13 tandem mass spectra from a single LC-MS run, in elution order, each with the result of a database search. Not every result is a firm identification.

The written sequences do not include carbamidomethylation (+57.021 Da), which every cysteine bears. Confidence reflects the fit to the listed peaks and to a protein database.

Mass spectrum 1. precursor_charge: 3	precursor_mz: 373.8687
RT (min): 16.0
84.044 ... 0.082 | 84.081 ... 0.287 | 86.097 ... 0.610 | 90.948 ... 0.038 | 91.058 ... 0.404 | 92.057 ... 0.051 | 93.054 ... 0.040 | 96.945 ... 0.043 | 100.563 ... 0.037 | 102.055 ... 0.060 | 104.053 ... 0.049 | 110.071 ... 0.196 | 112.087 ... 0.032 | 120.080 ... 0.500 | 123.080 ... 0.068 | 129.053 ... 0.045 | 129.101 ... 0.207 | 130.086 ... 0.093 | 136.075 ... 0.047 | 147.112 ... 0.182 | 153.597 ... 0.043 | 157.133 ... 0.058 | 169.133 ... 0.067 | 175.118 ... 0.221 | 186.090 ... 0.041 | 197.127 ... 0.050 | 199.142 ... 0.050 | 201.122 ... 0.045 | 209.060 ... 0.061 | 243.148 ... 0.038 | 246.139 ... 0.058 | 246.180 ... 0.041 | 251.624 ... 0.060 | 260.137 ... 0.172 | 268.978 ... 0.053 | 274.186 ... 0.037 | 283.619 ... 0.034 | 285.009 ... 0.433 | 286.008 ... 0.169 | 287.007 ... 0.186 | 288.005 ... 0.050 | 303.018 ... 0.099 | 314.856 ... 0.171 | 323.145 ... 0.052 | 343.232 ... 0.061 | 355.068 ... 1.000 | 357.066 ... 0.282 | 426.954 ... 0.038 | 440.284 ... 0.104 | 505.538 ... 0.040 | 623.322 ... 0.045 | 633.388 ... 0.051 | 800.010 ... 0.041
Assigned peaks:
y1	147.112
y2	246.180
y3	343.232
y4	440.284
b3	323.145
y1-H2O	129.101
y1-NH3	130.086
b5-NH3++	283.619
imm(Q-NH3)	84.044
imm(K-NH3)	84.081
imm(L/I)	86.097
imm(M)	104.053
imm(H)	110.071
ID: GQHLM[Oxidation]PPPVK, probability 0.99
Mods: oxidation on M5; Protein: Methionyl-tRNA formyltransferase (fmt, A0A0K2G7B3)

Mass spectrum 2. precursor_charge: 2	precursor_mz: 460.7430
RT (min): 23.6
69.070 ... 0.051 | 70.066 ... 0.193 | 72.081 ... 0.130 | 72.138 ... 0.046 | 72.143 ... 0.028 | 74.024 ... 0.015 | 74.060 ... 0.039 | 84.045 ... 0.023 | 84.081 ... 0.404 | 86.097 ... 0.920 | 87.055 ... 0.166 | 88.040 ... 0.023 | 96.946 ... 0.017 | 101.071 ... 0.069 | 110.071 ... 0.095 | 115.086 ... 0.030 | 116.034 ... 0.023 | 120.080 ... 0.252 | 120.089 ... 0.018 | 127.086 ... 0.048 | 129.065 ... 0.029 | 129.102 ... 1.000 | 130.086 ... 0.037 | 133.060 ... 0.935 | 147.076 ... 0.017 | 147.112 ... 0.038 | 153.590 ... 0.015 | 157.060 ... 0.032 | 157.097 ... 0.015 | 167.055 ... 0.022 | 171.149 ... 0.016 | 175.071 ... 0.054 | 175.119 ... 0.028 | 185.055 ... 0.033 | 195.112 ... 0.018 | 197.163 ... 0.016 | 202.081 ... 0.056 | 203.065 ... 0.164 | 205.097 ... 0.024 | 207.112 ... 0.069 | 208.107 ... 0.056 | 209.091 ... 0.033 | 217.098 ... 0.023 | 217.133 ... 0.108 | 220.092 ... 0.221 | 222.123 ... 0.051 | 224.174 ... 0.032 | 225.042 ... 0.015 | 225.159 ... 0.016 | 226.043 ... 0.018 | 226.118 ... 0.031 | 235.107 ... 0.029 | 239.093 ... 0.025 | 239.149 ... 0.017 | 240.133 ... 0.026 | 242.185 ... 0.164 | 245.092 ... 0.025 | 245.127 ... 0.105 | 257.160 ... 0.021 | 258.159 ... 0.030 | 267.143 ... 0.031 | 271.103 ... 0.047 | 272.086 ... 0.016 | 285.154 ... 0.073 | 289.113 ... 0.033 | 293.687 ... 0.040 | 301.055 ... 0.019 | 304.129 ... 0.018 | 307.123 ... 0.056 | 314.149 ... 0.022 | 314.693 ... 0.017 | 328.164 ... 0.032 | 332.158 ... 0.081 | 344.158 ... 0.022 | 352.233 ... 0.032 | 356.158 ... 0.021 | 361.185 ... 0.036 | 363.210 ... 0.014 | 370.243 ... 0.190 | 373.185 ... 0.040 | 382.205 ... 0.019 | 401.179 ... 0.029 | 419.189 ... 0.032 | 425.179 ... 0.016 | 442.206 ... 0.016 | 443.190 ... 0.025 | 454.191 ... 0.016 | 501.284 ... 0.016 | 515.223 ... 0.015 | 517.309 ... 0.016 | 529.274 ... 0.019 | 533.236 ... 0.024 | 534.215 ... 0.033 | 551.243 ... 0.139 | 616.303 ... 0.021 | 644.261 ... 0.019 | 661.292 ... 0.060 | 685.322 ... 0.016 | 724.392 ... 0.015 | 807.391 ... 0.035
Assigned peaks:
y1	133.060
y2	220.092
y3	307.123
y4	454.191
y5	551.243
y7	807.391
b2	242.185
b3	370.243
y1-NH3	116.034
y2-H2O	202.081
y2-NH3	203.065
y3-H2O	289.113
y5-H2O	533.236
y5-NH3	534.215
y6-H2O	661.292
b2-H2O	224.174
b2-NH3	225.159
b3-H2O	352.233
int SS-CO	147.076
int SS-H2O	157.060
int SS	175.071
int FS-CO	207.112
int FS-H2O	217.098
int PF-CO	217.133
int QP	226.118
int FS	235.107
int PF	245.127
int KQ	257.160
int PFS-H2O	314.149
int PFS	332.158
int QPF	373.185
int PFSS	419.189
imm(P)	70.066
imm(Q-NH3)	84.045
imm(K-NH3)	84.081
imm(L/I)	86.097
imm(N)	87.055
imm(Q)	101.071
imm(F)	120.080
ID: IKQPFSSN, probability 0.99
Mods: none; Protein: Iron-sulfur cluster carrier protein (mrp, A0A0K2GD16)

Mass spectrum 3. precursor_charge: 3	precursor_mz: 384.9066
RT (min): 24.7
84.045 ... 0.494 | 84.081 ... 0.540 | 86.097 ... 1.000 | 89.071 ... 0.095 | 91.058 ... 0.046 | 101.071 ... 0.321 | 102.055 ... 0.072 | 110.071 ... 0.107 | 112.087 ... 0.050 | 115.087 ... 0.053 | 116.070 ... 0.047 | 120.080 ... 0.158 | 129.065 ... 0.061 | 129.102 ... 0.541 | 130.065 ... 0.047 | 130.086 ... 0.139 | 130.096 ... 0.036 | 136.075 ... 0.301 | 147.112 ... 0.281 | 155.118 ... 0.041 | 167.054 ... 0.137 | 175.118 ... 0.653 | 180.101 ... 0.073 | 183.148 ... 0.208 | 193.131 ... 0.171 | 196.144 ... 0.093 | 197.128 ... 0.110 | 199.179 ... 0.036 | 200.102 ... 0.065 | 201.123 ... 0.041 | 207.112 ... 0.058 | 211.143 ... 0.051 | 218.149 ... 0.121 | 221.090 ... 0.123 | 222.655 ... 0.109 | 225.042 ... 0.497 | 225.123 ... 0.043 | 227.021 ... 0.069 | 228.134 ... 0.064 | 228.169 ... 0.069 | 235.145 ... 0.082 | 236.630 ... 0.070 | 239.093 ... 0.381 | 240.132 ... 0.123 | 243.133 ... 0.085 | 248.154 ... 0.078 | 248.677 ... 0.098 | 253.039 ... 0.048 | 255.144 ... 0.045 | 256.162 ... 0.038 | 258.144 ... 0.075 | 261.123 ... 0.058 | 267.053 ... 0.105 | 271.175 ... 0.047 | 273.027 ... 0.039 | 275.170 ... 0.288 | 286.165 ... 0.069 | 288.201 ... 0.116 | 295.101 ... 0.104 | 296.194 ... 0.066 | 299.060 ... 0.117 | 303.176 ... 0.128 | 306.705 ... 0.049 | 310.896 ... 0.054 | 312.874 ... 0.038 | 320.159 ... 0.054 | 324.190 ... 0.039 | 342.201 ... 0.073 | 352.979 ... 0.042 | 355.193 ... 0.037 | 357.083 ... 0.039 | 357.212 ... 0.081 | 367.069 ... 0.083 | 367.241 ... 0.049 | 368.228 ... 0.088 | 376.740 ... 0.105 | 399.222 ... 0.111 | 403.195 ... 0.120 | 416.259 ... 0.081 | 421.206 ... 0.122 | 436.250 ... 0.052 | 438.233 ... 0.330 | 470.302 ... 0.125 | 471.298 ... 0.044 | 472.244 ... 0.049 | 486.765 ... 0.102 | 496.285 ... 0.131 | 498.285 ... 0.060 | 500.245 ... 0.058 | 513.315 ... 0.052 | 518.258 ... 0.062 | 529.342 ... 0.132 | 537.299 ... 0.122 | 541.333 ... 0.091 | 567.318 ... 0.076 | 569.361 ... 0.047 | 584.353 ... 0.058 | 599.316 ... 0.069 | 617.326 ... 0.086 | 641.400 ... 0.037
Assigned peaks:
y1	175.118
y2	288.201
y3++	193.131
y4	513.315
y5	584.353
b2	228.169
b3	357.212
b4	470.302
b5	569.361
y2-NH3	271.175
y3-H2O	367.241
y3-NH3	368.228
y4-NH3	496.285
y5-NH3	567.318
b2-NH3	211.143
int ELV-H2O	324.190
int ELV	342.201
imm(E-H2O)	84.045
imm(K-NH3)	84.081
imm(L/I)	86.097
imm(Q)	101.071
imm(E)	102.055
imm(R-NH3)	112.087
ID: VKELVAQPIR, probability 0.99
Mods: none; Protein: Polyribonucleotide nucleotidyltransferase (pnp, A0A0K2GJQ2)
Probable co-eluting peptide: EKYPVVYGAK (3+), giving y1 147.112, y2 218.149, b2 258.144, y3 275.170, b3 421.206, y4 438.233, b4 518.258, y5 537.299, b5 617.326

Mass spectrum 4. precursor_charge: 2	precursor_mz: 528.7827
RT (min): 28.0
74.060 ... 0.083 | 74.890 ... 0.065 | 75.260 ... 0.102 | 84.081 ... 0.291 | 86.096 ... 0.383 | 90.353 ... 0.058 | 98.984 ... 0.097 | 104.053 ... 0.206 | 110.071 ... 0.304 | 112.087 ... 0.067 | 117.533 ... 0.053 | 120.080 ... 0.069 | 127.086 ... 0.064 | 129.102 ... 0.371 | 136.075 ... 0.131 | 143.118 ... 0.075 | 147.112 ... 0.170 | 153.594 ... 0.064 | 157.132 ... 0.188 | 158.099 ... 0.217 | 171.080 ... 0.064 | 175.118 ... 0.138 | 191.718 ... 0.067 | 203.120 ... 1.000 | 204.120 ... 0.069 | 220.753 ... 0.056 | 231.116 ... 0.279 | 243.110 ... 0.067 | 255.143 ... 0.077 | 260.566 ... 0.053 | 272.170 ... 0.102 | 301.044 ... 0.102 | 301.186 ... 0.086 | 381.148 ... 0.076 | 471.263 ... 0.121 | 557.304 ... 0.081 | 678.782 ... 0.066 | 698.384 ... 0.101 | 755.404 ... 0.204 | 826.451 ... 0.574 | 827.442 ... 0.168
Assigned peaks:
y1	175.118
y2	272.170
y5	471.263
y8	698.384
y9	755.404
y10	826.451
b2	231.116
y2-NH3	255.143
a2	203.120
imm(L/I)	86.096
imm(M)	104.053
imm(R-NH3)	112.087
ID: MVAGGGLGAAPR, probability 0.99
Mods: none; Protein: Putative Sulfite reductase, contains SirA-like domain (NITMOv2_0334, A0A0K2G838)

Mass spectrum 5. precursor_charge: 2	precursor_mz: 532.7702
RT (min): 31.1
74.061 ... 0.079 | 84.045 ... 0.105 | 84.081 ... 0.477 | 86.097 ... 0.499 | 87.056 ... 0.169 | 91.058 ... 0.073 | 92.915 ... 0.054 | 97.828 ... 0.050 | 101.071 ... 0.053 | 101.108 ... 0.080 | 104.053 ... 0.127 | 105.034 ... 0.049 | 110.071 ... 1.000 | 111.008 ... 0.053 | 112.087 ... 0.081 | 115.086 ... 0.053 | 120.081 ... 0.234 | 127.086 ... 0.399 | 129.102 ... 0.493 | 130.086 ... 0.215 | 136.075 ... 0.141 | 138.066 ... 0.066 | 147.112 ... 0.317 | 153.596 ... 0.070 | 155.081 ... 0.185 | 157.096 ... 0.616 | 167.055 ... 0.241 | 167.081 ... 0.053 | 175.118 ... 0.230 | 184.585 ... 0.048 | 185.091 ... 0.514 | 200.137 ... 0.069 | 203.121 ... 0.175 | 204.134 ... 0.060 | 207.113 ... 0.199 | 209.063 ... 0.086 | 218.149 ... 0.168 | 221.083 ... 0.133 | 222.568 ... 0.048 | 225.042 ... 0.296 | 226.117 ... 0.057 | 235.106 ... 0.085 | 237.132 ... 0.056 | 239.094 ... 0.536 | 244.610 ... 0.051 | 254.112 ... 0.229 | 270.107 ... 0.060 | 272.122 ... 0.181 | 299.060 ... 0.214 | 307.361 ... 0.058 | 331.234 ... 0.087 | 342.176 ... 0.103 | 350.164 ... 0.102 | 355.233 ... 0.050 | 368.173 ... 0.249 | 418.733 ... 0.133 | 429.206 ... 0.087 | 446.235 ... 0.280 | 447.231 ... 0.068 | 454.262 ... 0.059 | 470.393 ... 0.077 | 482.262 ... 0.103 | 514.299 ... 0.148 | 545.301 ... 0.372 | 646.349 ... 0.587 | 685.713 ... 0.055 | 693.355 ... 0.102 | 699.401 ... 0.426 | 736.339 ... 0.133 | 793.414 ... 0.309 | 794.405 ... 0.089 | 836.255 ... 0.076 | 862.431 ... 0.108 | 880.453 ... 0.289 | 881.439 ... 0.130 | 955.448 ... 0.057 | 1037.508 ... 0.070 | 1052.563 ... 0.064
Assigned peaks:
y1	175.118
y4	446.235
y5	545.301
y6	646.349
y7	793.414
y8	880.453
b2	185.091
b3	272.122
y3-NH3	342.176
y4-NH3	429.206
y8-H2O	862.431
b2-H2O	167.081
b3-H2O	254.112
a2	157.096
imm(T)	74.061
imm(R-NH3)	112.087
imm(F)	120.081
ID: SPSFTVSPSR, probability 0.99
Mods: none; Protein: DNA primase (dnaG, A0A0K2G8I1)

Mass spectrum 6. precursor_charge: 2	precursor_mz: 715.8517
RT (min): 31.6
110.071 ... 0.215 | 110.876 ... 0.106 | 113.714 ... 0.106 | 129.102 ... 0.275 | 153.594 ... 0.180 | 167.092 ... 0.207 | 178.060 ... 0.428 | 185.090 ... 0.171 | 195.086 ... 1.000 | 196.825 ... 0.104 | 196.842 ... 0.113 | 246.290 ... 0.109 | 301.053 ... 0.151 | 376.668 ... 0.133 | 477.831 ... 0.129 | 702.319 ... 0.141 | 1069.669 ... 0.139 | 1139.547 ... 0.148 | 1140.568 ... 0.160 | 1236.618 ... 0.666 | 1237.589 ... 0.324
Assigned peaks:
y11	1139.547
y12	1236.618
b2	195.086
a2	167.092
int PS	185.090
imm(H)	110.071
ID: GHPSSSAGSLEFVR, probability 0.60

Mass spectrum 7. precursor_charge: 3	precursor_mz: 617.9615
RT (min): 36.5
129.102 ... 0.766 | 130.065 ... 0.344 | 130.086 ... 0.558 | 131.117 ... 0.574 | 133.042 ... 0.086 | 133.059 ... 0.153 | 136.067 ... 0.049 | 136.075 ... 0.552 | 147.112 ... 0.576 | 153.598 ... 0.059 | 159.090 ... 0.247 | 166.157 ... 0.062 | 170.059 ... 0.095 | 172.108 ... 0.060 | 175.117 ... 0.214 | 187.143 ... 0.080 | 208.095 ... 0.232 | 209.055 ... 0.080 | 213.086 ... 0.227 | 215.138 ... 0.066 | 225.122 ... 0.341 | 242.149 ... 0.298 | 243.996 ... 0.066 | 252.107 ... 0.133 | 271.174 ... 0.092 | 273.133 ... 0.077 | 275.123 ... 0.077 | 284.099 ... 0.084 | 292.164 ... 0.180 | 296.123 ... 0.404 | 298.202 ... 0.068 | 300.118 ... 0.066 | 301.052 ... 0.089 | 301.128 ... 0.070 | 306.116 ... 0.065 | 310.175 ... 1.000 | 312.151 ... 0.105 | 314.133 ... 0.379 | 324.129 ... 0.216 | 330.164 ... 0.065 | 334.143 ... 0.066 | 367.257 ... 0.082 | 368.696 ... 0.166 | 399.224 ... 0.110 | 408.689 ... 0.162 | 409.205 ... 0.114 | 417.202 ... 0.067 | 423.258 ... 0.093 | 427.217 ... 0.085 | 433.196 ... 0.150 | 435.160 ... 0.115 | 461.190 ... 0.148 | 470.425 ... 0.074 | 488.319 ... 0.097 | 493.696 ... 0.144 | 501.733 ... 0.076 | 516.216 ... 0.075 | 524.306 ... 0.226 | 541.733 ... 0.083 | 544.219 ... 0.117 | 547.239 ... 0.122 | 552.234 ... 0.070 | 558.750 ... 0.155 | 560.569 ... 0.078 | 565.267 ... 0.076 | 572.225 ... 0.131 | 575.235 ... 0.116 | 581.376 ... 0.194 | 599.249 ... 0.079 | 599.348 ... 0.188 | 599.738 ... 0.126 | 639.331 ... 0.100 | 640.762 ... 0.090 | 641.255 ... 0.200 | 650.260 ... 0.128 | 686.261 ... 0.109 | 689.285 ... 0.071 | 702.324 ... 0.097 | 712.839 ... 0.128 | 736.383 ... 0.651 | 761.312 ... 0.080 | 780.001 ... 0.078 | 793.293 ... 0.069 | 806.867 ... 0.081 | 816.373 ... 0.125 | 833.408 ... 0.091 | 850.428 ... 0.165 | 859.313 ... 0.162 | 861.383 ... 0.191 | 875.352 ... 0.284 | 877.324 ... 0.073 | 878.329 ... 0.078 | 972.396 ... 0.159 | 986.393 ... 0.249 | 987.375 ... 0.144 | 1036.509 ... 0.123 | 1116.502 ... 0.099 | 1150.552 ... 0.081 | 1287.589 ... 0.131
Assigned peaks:
y1	147.112
y2	310.175
y3	423.258
y4	524.306
y5	639.331
y6	736.383
y6++	368.696
y7	850.428
y8	1036.509
y9	1150.552
y11++	712.839
b2	242.149
b5	565.267
b6	702.324
b7	816.373
b7++	408.689
b8++	501.733
b9	1116.502
b9++	558.750
y1-H2O	129.102
y1-NH3	130.086
y2-H2O	292.164
y7-NH3	833.408
y7-NH3++	417.202
y14-NH3++	861.383
b2-NH3	225.122
a3	271.174
int TI-CO	187.143
int PD	213.086
int TI	215.138
int HN	252.107
int NW-CO	273.133
int HH	275.123
int PDT-H2O	296.123
int NW	301.128
int GEH-H2O	306.116
int DTI-H2O	312.151
int PDT	314.133
int GEH	324.129
int DTI	330.164
int PDTI	427.217
int GEHH	461.190
imm(Y)	136.075
imm(W)	159.090
ID: IQGEHHNWNPDTIYK, probability 0.99
Mods: none; Protein: Glutamate synthase [NADPH] large chain (gltB, A0A0K2GHL8)

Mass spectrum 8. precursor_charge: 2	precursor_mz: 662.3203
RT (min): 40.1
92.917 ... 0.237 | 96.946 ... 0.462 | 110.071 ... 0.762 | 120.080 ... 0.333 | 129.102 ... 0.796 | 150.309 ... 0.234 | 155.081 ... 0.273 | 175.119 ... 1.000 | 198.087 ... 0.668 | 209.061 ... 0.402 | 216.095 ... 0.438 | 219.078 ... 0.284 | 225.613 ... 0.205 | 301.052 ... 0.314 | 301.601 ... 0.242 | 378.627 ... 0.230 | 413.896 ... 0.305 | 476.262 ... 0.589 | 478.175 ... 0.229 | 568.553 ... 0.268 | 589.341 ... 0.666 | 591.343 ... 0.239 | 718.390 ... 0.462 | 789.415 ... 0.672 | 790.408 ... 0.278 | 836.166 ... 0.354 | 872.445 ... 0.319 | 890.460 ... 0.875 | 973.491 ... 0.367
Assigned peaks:
y1	175.119
y4	476.262
y5	589.341
y6	718.390
y7	789.415
y8	890.460
b3	216.095
y8-H2O	872.445
b3-H2O	198.087
int AM[Oxidation]	219.078
ID: AGSAM[Oxidation]TAEIGIMR, probability 0.99
Mods: oxidation on M5; Protein: Toluene transporter subunit: membrane component of ABC superfamily (yrbE, A0A0K2G968)

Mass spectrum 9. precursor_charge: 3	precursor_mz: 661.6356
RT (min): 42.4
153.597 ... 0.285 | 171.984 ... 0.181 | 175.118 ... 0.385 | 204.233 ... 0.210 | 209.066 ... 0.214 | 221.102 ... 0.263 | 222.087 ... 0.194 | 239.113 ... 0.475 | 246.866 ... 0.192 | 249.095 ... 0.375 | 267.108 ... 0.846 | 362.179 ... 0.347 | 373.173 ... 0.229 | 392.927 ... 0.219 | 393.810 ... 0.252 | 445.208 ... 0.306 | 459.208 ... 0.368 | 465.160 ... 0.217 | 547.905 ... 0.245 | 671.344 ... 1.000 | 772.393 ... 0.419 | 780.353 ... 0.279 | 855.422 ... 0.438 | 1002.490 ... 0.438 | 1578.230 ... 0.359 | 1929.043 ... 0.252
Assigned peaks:
y1	175.118
y6	671.344
y7	772.393
b2	267.108
b7	780.353
b8++	459.208
b2-H2O	249.095
b3-H2O	362.179
a2	239.113
ID: HELIDGDHFM[Oxidation]TPSPNTR, probability 0.90
Mods: oxidation on M10; Protein: Putative restriction endonuclease domain-containing protein (NITMOv2_3269, A0A0K2GFC9)

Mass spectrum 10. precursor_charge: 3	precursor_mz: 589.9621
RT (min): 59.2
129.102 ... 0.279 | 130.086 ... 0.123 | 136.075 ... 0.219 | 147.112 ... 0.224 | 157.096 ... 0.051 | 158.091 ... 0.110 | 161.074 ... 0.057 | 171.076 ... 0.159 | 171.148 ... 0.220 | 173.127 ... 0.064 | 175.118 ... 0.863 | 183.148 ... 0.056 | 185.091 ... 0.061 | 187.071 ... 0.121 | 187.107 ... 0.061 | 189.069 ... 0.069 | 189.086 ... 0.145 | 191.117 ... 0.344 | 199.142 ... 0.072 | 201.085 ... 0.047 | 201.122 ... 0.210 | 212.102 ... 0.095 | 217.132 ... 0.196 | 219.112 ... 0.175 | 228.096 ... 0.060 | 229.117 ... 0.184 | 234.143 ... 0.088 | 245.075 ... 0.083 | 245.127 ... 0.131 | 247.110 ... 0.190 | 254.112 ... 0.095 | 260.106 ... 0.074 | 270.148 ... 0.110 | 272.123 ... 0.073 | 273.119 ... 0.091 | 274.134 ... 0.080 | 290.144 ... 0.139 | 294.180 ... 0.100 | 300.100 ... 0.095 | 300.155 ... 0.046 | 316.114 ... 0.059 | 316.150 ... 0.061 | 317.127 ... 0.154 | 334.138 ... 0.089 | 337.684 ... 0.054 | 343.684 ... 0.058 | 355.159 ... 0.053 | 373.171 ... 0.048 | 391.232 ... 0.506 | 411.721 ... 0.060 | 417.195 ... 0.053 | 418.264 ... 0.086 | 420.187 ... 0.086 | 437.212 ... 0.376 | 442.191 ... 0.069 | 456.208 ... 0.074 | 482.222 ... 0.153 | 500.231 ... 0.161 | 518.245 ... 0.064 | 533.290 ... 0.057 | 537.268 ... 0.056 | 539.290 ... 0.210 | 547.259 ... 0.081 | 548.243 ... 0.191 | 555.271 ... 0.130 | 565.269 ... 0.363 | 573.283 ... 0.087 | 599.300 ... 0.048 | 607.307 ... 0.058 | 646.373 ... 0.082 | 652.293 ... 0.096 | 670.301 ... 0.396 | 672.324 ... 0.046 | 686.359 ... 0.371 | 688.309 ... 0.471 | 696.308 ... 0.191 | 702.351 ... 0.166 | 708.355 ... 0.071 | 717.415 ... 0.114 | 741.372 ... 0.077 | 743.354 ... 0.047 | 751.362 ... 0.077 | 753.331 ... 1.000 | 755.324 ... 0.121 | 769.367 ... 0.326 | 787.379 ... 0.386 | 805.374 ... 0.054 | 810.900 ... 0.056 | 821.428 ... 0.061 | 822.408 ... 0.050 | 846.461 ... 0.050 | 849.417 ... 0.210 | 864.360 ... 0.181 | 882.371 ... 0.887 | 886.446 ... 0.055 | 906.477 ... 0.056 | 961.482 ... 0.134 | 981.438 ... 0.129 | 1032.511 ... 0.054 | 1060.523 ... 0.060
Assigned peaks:
y1	147.112
y2	294.180
y3	391.232
y5	607.307
y6	708.355
y14++	810.900
b2	245.127
b6	686.359
b6++	343.684
b7	849.417
b9	1060.523
y1-H2O	129.102
y1-NH3	130.086
y7-NH3	805.374
a2	217.132
a7	821.428
imm(Y)	136.075
ID: FPVRADYPNTTDPFK, probability 0.99
Mods: none; Protein: Cyanate hydratase (cynS, A0A0K2GAS4)

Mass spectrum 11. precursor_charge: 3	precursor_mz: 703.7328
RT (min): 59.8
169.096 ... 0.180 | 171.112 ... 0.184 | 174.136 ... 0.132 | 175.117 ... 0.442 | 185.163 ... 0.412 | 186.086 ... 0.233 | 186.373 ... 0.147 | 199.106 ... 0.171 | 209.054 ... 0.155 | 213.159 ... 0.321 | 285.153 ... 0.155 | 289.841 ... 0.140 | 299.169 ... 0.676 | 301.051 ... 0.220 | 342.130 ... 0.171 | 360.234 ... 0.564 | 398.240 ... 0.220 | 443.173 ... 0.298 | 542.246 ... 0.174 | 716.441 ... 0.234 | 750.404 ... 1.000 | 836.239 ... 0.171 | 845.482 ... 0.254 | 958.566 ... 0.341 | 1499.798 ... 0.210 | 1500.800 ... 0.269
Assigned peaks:
y1	175.117
y3	360.234
y6	716.441
y7	845.482
y8	958.566
y13	1499.798
y13++	750.404
b2	171.112
b3	299.169
b4	398.240
int VL-CO	185.163
int GQ	186.086
int PT	199.106
int VL	213.159
int GQV	285.153
int PTED	443.173
int PTEDV	542.246
y13 M+1	1500.800
ID: LGQVLVPTEDVIEIKDGKR, probability 0.99
Mods: none; Protein: Transcription termination/antitermination protein NusG (nusG, A0A0K2G9J3)

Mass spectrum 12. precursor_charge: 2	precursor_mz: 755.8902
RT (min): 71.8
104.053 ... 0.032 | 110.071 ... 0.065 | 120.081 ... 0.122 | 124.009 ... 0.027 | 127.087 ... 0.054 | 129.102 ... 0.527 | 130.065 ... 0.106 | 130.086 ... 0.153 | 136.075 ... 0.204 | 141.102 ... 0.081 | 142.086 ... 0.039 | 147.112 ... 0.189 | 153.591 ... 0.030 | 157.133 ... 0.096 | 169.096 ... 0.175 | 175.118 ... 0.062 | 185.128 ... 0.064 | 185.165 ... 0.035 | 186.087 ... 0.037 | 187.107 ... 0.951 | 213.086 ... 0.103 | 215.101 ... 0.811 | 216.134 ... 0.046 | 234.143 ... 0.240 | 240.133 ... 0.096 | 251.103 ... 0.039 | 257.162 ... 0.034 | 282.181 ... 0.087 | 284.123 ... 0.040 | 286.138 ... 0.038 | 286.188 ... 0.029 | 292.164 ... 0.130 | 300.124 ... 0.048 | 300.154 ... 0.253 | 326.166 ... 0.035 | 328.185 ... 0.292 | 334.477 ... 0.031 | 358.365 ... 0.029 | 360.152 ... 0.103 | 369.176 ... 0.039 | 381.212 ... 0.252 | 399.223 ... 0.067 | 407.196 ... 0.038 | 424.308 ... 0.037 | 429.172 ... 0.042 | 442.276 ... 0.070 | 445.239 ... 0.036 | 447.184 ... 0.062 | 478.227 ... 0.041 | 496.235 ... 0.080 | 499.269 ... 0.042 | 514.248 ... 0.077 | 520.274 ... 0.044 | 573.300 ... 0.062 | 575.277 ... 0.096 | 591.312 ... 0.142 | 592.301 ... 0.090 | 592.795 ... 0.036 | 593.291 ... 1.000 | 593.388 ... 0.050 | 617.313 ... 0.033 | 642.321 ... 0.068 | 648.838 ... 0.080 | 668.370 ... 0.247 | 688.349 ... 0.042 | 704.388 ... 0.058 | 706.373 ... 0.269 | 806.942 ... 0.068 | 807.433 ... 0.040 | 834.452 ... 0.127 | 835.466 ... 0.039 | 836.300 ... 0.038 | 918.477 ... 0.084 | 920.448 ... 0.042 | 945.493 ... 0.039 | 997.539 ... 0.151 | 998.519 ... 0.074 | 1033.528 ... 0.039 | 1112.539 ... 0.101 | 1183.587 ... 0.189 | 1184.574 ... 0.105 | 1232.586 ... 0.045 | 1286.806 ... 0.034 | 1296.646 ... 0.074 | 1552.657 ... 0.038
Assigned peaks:
y1	147.112
y2	234.143
y3	381.212
y4	496.235
y5	593.291
y6	706.373
y8	997.539
y8++	499.269
y10	1183.587
y10++	592.301
y11++	648.838
b2	215.101
b3	328.185
b4	399.223
b5	514.248
b8	918.477
y1-H2O	129.102
y1-NH3	130.086
y2-H2O	216.134
y4-H2O	478.227
y5-H2O	575.277
b9-NH3	998.519
a2	187.107
int IA-CO	157.133
int IA	185.128
int PD	213.086
int YK	292.164
int IAD	300.154
int PDF	360.152
int PDFS	447.184
int DYKL	520.274
imm(F)	120.081
imm(Y)	136.075
ID: DVIADYKLPDFSK, probability 0.99
Mods: none

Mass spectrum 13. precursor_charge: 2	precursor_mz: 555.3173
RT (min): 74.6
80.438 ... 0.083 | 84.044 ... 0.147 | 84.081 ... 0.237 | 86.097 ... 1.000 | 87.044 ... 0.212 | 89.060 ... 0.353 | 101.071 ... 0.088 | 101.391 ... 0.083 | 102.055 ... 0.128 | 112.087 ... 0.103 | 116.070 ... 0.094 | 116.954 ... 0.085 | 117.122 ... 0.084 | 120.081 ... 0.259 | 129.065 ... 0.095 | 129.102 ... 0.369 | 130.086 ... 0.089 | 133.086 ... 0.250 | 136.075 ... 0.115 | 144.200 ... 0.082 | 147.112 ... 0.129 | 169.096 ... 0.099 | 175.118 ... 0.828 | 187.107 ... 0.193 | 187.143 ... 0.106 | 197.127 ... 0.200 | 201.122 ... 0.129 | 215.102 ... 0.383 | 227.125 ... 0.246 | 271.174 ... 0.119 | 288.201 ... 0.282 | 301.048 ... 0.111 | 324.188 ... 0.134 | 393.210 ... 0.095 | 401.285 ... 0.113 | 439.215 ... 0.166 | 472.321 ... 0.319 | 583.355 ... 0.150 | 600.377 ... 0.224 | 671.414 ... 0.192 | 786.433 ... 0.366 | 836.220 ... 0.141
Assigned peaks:
y1	175.118
y2	288.201
y3	401.285
y4	472.321
y5	600.377
y6	671.414
y7	786.433
b3	324.188
b4	439.215
y2-NH3	271.174
y5-NH3	583.355
a1	84.044
a2	197.127
int VD-CO	187.107
int VD	215.102
imm(L/I)	86.097
imm(Q)	101.071
imm(R-NH3)	112.087
ID: [Gln->pyro-Glu]-QIVDAQAIIR, probability 0.99
Mods: cyclisation to pyroglutamate on the N-terminus; Protein: Cobalt-precorrin-3B C(17)-methyltransferase (cbiH, A0A0K2GAP9)

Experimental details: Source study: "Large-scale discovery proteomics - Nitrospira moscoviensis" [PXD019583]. Sample origin: Nitrospira moscoviensis. The proteins underwent trypsin digestion. MS used: Q Exactive.